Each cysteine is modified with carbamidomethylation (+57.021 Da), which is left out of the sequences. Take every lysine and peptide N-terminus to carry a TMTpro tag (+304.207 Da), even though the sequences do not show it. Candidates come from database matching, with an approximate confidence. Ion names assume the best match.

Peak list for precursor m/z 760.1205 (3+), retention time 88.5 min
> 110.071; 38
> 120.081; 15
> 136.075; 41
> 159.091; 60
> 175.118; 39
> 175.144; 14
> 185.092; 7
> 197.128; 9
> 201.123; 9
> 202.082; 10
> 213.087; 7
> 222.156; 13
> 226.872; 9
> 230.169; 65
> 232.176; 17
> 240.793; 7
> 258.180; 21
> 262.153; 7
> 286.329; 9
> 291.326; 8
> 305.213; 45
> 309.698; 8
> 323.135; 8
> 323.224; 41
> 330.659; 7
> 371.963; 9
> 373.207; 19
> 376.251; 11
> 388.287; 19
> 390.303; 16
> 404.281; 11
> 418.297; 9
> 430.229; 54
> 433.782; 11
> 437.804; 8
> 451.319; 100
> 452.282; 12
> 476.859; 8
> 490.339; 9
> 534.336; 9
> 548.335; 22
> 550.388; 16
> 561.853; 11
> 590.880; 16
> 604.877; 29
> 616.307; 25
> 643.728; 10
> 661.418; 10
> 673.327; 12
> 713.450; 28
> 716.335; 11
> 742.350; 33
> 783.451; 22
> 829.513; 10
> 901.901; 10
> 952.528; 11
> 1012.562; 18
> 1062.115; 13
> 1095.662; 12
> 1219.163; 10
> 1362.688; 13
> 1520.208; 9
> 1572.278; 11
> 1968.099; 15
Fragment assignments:
  451.319 y1 +K
  550.388 y2 +V
  713.450 y3 +Y
  433.782 b2++ +KE
  1095.662 b4 +TQ
  548.335 b4++
  604.877 b5++ +L
  661.418 b6++ +L
  783.451 b8++ +ED
  136.075 imm Y
  305.213 intact tag
Proposed peptide: KETQLLEDYVK (confident, 99%)
Elemental formula: C85[13C]21H175N17[15N]6O30
Theoretical neutral mass: 2277.3402 Da
Share of listed intensity explained: 28%
Backbone bonds with an ion: 7 of 10
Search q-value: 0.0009
Protein: Endoplasmic reticulum mannosyl-oligosaccharide 1,2-alpha-mannosidase (Man1b1, A2AJ15)
Species: Mus musculus
Precursor neutral mass: 2277.340 Da
Order taken from the database: K1-E2, T3-Q4, E7-D8

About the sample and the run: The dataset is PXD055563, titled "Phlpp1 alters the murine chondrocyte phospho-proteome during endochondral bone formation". Organism: Mus musculus. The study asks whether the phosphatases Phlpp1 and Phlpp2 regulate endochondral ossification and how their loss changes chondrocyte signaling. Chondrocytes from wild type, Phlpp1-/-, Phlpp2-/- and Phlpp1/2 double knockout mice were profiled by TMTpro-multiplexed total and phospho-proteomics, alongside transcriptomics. The sample: material: chondrocytes; extract: total protein (unenriched); fraction: 06. The protein sample was treated with trypsin for digestion. The instrument used was Orbitrap Fusion Lumos.